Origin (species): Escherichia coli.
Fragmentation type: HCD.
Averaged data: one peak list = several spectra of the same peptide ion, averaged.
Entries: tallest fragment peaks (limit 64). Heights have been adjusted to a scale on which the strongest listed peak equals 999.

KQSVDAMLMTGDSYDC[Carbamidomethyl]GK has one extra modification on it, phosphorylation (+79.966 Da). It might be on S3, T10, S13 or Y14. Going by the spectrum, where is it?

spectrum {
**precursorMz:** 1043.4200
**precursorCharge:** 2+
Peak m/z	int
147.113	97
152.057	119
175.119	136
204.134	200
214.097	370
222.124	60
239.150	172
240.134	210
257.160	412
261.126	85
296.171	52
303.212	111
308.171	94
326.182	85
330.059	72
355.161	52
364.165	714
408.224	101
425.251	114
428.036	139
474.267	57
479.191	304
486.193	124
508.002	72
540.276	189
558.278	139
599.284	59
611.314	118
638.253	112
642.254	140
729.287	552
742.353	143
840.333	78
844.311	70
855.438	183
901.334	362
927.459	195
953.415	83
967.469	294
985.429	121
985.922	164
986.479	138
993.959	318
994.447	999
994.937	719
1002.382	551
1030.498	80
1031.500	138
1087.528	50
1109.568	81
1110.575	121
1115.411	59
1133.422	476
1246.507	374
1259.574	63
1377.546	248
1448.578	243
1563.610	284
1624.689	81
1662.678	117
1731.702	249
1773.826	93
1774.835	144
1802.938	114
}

Answer: S3 (KQS[Phospho]VDAMLMTGDSYDC[Carbamidomethyl]GK). S3 accounts for y9 at 1002.382, y10 at 1133.422 and y11 at 1246.507, which T10 cannot do. y9 at 1002.382, y10 at 1133.422 and y11 at 1246.507 can be matched with the modification on S3, but not with it on S13. The signal assigned to y9 at 1002.382, y10 at 1133.422 and y11 at 1246.507 is compatible with S3 and not with Y14.

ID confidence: 0.99
Peak annotations:
- y1, 147.113
- y2, 204.134
- y3, 364.165
- y4, 479.191
- y5, 642.254
- y6, 729.287
- y7, 844.311
- y8, 901.334
- y9, 1002.382
- y10, 1133.422
- y11, 1246.507
- y12, 1377.546
- y13, 1448.578
- y14, 1563.610
- y15, 1662.678
- b2, 257.160
- b5, 638.253
- b7, 840.333
- b8, 953.415
- y10-H2O, 1115.411
- y16-H3PO4, 1731.702
- b2-H2O, 239.150
- b2-NH3, 240.134
- b3-H3PO4, 326.182
- b4-H3PO4, 425.251
- b5-H3PO4, 540.276
- b6-H3PO4, 611.314
- b7-H3PO4, 742.353
- b8-H3PO4, 855.438
- b9-H3PO4, 986.479
- b10-H3PO4, 1087.528
- b12-H3PO4, 1259.574
- b15-H3PO4, 1624.689